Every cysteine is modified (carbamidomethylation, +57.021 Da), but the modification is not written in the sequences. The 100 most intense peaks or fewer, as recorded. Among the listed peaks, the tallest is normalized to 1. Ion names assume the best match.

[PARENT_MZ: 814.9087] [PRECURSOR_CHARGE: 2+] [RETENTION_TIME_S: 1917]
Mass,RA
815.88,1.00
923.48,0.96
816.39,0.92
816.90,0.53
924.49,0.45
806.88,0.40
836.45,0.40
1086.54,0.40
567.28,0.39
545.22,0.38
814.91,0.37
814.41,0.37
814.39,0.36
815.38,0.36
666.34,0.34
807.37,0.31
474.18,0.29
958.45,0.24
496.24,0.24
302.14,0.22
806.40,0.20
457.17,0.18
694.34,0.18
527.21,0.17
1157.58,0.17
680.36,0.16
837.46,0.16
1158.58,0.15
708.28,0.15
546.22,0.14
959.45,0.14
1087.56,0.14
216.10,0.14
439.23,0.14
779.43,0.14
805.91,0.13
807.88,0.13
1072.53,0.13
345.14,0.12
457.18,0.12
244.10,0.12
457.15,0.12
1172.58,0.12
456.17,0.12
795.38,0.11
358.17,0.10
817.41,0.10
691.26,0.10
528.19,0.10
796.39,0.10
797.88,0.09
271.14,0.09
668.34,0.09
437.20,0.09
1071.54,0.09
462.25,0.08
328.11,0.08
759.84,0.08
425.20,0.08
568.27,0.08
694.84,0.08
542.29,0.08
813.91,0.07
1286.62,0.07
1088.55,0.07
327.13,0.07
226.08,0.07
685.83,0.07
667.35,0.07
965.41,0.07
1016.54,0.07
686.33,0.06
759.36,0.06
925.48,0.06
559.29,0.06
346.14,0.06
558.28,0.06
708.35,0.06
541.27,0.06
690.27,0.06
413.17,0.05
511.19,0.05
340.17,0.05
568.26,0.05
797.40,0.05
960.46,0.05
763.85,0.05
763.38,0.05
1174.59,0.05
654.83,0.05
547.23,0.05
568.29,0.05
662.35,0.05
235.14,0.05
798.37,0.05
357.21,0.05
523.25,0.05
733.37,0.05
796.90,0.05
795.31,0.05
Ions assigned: 680.36 y6+ | 795.38 y7+ +D | 958.45 y8+ +Y | 1071.54 y9+ +L | 1172.58 y10+ +T | 708.35 y13++ +GSV | 271.14 b3+ +NVG | 358.17 b4+ +S | 558.28 b6+ +VT | 662.35 y6-H2O+ | 340.17 b4-H2O+ | 439.23 b5-H2O+ | 541.27 b6-NH3+ | 805.91 precursor-H2O++ | 806.40 precursor-NH3++ | 814.91 precursor++ | 796.39 y7+ iso1 | 797.40 y7+ iso2 | 959.45 y8+ iso1 | 960.46 y8+ iso2
Proposed sequence: NVGSVTLYDSPTFTK, almost certain, 99%
Modified residues: none
Chemical formula: C73H113N17O25
Theoretical neutral mass: 1627.8094 Da
Explained intensity: 15%
Bonds covered: 8 of 14
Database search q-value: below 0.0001
Precursor neutral mass: 1627.803 Da
Apparently also in the isolation window: NETEAYSGLVAAYDK, 2+, precursor 815.88. Ions: 345.14 b3+ | 425.20 y3+ | 474.18 b4+ | 496.24 y4+ | 545.22 b5+ | 567.28 y5+ | 666.34 y6+ | 708.28 b6+ | 779.43 y7+ | 795.31 b7+ | 836.45 y8+ | 923.48 y9+ | 965.41 b9+ | 1086.54 y10+ | 1157.58 y11+ | 1286.62 y12+

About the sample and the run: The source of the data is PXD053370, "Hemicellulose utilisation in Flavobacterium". The sample material stems from Flavobacterium sp. F52. The sample: strain: DSM2064 (UW101); material: whole cells; medium: minimal A medium with xyloglucan. Peptides were generated by digestion with trypsin. The instrument used was Orbitrap Fusion.